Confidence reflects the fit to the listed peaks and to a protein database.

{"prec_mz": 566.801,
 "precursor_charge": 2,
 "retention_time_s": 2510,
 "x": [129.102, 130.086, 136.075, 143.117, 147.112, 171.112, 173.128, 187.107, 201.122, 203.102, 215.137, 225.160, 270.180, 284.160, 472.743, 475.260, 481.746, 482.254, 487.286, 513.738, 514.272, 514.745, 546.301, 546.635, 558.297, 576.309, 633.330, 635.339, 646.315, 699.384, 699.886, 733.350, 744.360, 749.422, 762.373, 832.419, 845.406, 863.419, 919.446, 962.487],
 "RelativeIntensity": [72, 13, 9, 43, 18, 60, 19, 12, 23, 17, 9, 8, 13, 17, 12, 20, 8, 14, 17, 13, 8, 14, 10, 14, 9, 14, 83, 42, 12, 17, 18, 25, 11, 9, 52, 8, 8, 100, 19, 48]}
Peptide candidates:
1. AVVTEGTGSGVR, high, 99%
Mods: none
Formula: C46H81N15O18
Explained intensity: 55%
Observed mass: 1131.587 Da
Ions assigned:
143.117 → a2
171.112 → b2
173.128 → internal VT-CO
201.122 → internal VT
270.180 → b3
472.743 → y10-H2O++
475.260 → y5
481.746 → y10++
576.309 → y6
633.330 → y7
744.360 → y8-H2O
762.373 → y8
845.406 → y9-H2O
863.419 → y9
962.487 → y10

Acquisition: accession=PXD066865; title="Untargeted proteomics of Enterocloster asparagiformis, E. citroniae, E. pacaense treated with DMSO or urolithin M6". Experimental condition: material: cell lysate; treatment: vehicle (DMSO); time: 4 h. Proteins were subjected to digestion with trypsin. What were the spectra measured on? Orbitrap Fusion.